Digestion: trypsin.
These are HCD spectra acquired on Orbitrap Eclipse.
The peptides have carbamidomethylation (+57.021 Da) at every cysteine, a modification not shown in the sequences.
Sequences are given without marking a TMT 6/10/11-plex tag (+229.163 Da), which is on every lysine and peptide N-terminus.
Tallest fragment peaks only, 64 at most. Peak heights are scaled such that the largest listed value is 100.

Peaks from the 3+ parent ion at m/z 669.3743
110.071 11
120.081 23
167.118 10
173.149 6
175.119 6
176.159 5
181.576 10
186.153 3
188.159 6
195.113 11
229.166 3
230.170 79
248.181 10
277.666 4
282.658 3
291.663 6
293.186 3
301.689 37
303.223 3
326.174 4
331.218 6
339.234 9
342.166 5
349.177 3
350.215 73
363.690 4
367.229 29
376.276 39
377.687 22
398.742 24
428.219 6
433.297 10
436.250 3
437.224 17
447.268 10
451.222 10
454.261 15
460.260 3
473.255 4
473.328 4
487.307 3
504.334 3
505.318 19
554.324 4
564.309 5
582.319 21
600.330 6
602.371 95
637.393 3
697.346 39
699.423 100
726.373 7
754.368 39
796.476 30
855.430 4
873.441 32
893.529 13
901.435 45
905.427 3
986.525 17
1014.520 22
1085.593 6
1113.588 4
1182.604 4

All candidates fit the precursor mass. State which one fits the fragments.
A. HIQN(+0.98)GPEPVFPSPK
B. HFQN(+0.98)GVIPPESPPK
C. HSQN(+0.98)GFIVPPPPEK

(C)
b and y ions that find a matching peak: 3 for A, 3 for B and 22 for C.

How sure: secure, 99%
Peak assignments: imm. H = 110.07 | imm. F = 120.08 | internal PP-CO = 167.12 | internal PP = 195.11 | whole tag = 230.17 | b3-H2O²⁺ = 282.66 | b3²⁺ = 291.66 | y3²⁺ = 301.69 | a1 = 339.23 | b4²⁺ = 349.18 | y4²⁺ = 350.22 | b1 = 367.23 | y1 = 376.28 | b5²⁺ = 377.69 | y5²⁺ = 398.74 | b2-H2O = 436.25 | y6²⁺ = 447.27 | b6²⁺ = 451.22 | b2 = 454.26 | y2-H2O = 487.31 | y2 = 505.32 | a3 = 554.32 | b3-H2O = 564.31 | b3 = 582.32 | y3 = 602.37 | b4 = 697.35 | y4 = 699.42 | a5 = 726.37 | b5 = 754.37 | y5 = 796.48 | a6 = 873.44 | y6 = 893.53 | b6 = 901.44 | a7 = 986.53 | b7 = 1014.52 | a8 = 1085.59 | b8 = 1113.59